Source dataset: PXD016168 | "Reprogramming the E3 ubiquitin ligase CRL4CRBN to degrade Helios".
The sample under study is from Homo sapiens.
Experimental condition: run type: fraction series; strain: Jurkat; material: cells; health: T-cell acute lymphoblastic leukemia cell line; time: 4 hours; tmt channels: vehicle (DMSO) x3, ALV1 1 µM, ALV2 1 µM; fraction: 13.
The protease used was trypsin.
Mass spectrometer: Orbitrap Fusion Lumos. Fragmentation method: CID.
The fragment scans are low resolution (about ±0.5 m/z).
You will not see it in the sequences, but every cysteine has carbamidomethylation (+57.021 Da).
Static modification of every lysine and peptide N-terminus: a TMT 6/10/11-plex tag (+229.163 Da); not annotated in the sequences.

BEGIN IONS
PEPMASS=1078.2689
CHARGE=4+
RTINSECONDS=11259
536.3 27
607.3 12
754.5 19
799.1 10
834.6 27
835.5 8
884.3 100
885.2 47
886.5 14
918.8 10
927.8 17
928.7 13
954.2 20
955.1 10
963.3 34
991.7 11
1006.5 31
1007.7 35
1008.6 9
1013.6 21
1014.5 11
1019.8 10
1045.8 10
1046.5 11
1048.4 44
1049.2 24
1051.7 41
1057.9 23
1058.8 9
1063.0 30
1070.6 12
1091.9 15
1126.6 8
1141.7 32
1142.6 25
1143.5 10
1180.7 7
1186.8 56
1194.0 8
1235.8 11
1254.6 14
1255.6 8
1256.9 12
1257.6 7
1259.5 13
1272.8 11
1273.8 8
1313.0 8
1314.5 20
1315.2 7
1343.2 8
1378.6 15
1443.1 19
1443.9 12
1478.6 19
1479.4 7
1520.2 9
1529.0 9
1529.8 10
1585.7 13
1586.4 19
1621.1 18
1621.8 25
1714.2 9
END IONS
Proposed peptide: DAEALAAAQQHFNAVSAGLSSNEDGAEATLAGQMM[+15.9949]ACK
Chance of being right: 95%
Next best: DAEALAAAQQHFNAVSAGLSSNEDGAEATLAGQM[+15.9949]MACK (prob. 5%)
Same sequence; the site is what is uncertain.
Chemical formula: C173[13C]8H291N49[15N]2O64S3 | Precursor error: +0.2 ppm | Explained intensity: 50% | Cleavages seen: 20 of 37 | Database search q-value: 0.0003 | From protein: Structural maintenance of chromosomes protein 2 (SMC2, O95347) | Neutral mass: 4309.046 Da | Order not fixed by the main ion series: D1-N13, S21-E23, G25-A26, Q33-M34, C37-K38
Labelled peaks (best match): 536.3 [y2], 607.3 [y3], 754.5 [y4], 799.1 [b13 2+], 834.6 [b14 2+], 884.3 [b15 2+], 927.8 [b16 2+], 963.3 [b17 2+], 991.7 [b18 2+], 1013.6 [y6], 1014.5 [y6 isotope], 1048.4 [b19 2+], 1070.6 [y7], 1091.9 [b20 2+], 1141.7 [y8], 1142.6 [y8 isotope], 1180.7 [b10-H2O], 1254.6 [y9], 1255.6 [y9 isotope], 1256.9 [b23 2+], 1272.8 [y23 2+], 1314.5 [b24 2+], 1378.6 [b26 2+], 1443.1 [b27 2+], 1478.6 [b28 2+], 1529.0 [b29 2+], 1585.7 [b30 2+], 1621.1 [y29 2+ or b31 2+]